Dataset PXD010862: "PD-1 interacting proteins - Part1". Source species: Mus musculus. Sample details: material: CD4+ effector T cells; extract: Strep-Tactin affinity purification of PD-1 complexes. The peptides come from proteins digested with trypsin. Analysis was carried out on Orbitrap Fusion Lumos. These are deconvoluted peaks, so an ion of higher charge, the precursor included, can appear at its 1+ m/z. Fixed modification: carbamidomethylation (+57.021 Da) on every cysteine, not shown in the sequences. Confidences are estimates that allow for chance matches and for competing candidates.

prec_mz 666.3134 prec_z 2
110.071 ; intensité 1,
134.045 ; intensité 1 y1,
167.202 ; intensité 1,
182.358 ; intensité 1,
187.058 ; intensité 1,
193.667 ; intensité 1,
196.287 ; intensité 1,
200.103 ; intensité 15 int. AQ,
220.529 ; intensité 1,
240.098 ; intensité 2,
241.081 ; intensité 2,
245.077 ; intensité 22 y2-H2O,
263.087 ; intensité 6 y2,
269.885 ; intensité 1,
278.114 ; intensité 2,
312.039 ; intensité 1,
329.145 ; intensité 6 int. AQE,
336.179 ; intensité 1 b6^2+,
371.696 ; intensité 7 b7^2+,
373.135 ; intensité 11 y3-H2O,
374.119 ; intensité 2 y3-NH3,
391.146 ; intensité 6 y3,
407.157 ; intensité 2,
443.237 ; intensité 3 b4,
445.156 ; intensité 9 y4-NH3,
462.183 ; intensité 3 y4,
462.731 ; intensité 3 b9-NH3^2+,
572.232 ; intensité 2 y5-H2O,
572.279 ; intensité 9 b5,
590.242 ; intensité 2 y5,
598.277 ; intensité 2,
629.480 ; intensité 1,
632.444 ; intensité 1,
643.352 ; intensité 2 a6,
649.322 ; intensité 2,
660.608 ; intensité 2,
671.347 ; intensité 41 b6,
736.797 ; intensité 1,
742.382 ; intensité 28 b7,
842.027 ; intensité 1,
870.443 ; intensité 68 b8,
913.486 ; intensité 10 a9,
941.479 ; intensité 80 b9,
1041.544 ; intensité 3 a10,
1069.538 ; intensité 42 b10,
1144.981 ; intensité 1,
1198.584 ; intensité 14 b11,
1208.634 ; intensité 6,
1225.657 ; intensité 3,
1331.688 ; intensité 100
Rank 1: RTGQEVAQAQES(fo)
Confidence: 90%
Alternatives: n/a
Modified residues: formylation on S12
Formula: C52H86N18O23
Error: +0.7 ppm
Matched intensity: 74%
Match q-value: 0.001
Protein: Protein FAM107B (Fam107b, Q3TGF2)
Order not shown by the fragments: R1-Q4